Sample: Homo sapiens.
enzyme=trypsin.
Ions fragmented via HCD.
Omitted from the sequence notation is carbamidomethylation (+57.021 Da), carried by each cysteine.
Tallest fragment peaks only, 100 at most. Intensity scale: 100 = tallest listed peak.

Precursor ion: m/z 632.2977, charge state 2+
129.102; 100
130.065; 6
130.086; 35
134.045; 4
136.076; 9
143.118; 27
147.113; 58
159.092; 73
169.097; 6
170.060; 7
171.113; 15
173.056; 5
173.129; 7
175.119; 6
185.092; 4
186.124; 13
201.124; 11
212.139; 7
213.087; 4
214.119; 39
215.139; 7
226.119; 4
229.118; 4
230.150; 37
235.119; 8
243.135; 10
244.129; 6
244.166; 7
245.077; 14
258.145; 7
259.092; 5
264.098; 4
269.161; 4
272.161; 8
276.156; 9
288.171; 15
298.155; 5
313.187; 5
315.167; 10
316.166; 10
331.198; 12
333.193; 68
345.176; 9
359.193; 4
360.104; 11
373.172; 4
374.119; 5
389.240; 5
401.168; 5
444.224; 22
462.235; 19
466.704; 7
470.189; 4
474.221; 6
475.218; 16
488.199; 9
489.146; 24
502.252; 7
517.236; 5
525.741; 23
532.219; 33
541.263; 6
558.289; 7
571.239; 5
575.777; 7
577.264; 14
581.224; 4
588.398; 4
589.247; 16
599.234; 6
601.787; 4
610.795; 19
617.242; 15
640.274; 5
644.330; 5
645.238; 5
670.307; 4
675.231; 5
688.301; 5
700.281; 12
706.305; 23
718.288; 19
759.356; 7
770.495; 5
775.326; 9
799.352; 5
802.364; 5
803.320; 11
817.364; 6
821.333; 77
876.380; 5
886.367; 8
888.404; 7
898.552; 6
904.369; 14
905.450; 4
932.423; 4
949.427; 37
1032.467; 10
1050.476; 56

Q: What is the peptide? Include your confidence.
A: [Carbamyl]-AVTKDEDEWK, 99%

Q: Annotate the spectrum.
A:
| m/z | ion |
|---|---|
| 147.113 | y1 |
| 333.193 | y2 |
| 462.235 | y3 |
| 577.264 | y4 |
| 706.305 | y5 |
| 821.333 | y6 |
| 949.427 | y7 |
| 475.218 | y7²⁺ |
| 1050.476 | y8 |
| 525.741 | y8²⁺ |
| 214.119 | b2 |
| 315.167 | b3 |
| 558.289 | b5 |
| 802.364 | b7 |
| 129.102 | y1-H2O |
| 130.086 | y1-NH3 |
| 316.166 | y2-NH3 |
| 444.224 | y3-H2O |
| 688.301 | y5-H2O |
| 803.320 | y6-H2O |
| 466.704 | y7-NH3²⁺ |
| 1032.467 | y8-H2O |
| 541.263 | b5-NH3 |
| 670.307 | b6-NH3 |
| 186.124 | a2 |
| 173.129 | int VT-CO |
| 201.124 | int VT |
| 212.139 | int TK-H2O |
| 230.150 | int TK |
| 244.129 | int KD |
| 245.077 | int DE |
| 345.176 | int TKD |
| 360.104 | int DED |
| 373.172 | int KDE |
| 374.119 | int EDE |
| 474.221 | int TKDE |
| 488.199 | int KDED |
| 489.146 | int DEDE |
| 159.092 | imm. W |

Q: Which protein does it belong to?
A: Protein CDV3 homolog (CDV3, Q9UKY7), residues 77 to 86.

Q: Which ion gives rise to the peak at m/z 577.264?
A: Ion y4 is the peak at m/z 577.264: the last 4 residues (DEWK), charge 1+.

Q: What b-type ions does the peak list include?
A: b2, b3, b5 and b7.